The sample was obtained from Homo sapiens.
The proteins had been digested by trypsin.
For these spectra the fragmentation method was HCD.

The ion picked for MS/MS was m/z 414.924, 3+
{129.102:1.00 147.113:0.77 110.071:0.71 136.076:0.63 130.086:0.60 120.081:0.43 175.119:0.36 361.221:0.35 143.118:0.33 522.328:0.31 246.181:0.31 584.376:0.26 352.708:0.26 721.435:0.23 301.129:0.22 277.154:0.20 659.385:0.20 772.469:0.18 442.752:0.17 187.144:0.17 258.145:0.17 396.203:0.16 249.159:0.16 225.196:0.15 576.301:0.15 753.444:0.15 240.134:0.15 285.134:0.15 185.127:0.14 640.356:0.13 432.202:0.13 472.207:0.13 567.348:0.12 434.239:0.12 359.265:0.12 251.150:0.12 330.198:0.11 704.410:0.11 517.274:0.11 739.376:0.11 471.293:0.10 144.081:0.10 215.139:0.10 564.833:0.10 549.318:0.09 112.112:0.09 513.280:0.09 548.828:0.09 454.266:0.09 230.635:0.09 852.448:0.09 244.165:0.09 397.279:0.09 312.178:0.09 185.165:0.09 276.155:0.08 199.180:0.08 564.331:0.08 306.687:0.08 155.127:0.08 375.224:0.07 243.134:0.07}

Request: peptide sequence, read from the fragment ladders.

The uncharged mass of the precursor at m/z 414.924 (3+) is 1241.750 Da.

With water plus a proton (19.018) as the starting point, the y ladder from the C-terminus reads:
y1 147.113: +128.095 = K
y2 246.181: +99.068 = V
y3 359.265: +113.084 = L/I
y4 522.328: +163.063 = Y
y5 659.385: +137.057 = H
y6 772.469: +113.084 = L/I
What is left from the last y ion to MH+: 470.29 = a gap of unknown composition

b series (read from the N-terminus; start 1.007, a proton):
b(n) 471.293: +470.286 = a gap of unknown composition
b(n) 584.376: +113.083 = L/I
b(n) 721.435: +137.059 = H

Putting the steps together: [470.286]LHYLVK. This is not a full sequence. Mass does not tell L from I, so L stands for either.

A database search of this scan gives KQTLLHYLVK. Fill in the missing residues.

KQTL accounts for the 470.286 gap (calc. 470.285).
Peptide mass: 1241.750 Da (calculated).

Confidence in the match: 0.99
Interpreted peaks:
- 129.102: y1-H2O
- 147.113: y1
- 110.071: imm(H)
- 136.076: imm(Y)
- 130.086: y1-NH3
- 120.081: b2-H2O(2+)
- 361.221: b6(2+)
- 522.328: y4
- 246.181: y2
- 584.376: b5
- 352.708: b6-NH3(2+)
- 721.435: b6
- 301.129: int(HY)
- 277.154: int(YL)
- 659.385: y5
- 772.469: y6
- 442.752: b7(2+)
- 187.144: int(TL-CO)
- 249.159: int(YL-CO)
- 240.134: b2-NH3
- 567.348: b5-NH3
- 434.239: b7-NH3(2+)
- 359.265: y3
- 251.150: int(LH)
- 330.198: y5(2+)
- 704.410: b6-NH3
- 471.293: b4
- 215.139: int(TL)
- 549.318: y9-NH3(2+)
- 513.280: int(HYLV)
- 548.828: b9(2+)
- 454.266: b4-NH3